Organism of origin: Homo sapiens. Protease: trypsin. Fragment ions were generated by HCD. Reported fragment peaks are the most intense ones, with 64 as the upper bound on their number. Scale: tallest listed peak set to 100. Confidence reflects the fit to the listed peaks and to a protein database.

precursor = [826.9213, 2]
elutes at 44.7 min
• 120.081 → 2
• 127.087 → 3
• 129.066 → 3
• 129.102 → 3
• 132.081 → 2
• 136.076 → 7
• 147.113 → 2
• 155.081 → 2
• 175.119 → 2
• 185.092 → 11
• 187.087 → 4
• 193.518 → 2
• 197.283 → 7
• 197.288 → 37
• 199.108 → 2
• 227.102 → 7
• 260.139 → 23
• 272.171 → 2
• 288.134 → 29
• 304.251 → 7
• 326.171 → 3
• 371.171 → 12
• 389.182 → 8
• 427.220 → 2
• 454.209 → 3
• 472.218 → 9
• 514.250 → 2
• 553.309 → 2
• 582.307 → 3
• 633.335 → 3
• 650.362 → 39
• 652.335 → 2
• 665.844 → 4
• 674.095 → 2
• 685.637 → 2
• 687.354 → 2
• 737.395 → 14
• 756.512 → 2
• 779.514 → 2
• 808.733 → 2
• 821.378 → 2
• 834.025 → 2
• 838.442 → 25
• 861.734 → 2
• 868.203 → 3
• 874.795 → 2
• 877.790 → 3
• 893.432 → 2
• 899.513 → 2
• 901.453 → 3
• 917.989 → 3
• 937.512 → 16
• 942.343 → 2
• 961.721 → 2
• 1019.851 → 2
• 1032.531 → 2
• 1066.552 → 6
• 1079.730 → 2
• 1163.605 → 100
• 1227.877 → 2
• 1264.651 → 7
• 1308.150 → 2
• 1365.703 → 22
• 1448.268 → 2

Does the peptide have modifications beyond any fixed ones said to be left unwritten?
The answer is no.

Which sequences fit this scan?
TWTTPEVTSPPPSPR
Estimated confidence: very high
Alternatives: none found

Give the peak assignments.
175.119 y(1), 185.092 internal SP, 199.108 internal TP, 227.102 internal PE, 260.139 a(2), 272.171 y(2), 288.134 b(2), 326.171 internal PEV, 371.171 b(3)-18, 389.182 b(3), 427.220 internal TPEV, 472.218 b(4)-18, 514.250 internal PEVTS, 553.309 y(5), 582.307 y(11)^2, 633.335 y(6)-17, 650.362 y(6), 737.395 y(7), 838.442 y(8), 937.512 y(9), 1066.552 y(10), 1163.605 y(11), 1264.651 y(12), 1365.703 y(13)

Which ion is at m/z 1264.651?
m/z 1264.651 is due to y(12), that is, the last 12 residues (TPEVTSPPPSPR), charge 1+.

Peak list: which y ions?
y1, y2, y5, y6, y7, y8, y9, y10, y11, y12 and y13.

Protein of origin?
Rab9 effector protein with kelch motifs (RABEPK, Q7Z6M1), residues 125 to 139.

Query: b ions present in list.
b2 and b3.